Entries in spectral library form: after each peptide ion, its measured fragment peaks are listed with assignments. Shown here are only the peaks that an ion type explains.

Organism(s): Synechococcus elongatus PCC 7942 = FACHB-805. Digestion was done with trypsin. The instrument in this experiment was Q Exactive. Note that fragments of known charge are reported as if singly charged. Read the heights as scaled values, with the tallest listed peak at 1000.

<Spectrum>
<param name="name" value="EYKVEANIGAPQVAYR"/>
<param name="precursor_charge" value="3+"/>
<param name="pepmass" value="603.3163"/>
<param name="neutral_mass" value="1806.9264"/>
<masses>861.457 834.397 804.431 733.397 636.345 619.313 508.287 502.266 409.220 396.226 325.188 226.119 175.119 136.076</masses>
<heights>415 45 100 1000 86 44 344 45 167 49 80 341 142 90</heights>
<annotation>"y8" "b7" "y7" "y6" "y5" "y5-NH3" "y4" "b4-H2O" "y3" "internal-APQV" "internal-PQV" "internal-GAP" "y1" "imm. Y"</annotation>
</Spectrum>
Confidence in the match: confident

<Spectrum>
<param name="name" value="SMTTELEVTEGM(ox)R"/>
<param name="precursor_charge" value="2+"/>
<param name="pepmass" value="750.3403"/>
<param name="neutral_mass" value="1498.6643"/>
<masses>1079.507 950.463 886.467 837.381 773.377 708.339 644.336 609.266 545.269 532.211 508.220 444.223 403.164 320.129 315.177 302.118 219.080 191.085 175.119 158.093</masses>
<heights>201 519 393 422 569 286 345 558 236 128 155 140 250 126 238 185 729 1000 301 217</heights>
<annotation>"y9" "y8" "y8-CH4SO" "y7" "y7-CH4SO" "y6" "y6-CH4SO" "y5" "y5-CH4SO" "b5-H2O" "y4" "y4-CH4SO" "b4-H2O" "b3" "y3-CH4SO" "b3-H2O" "b2" "a2" "y1" "y1-NH3"</annotation>
</Spectrum>
Confidence in the match: confident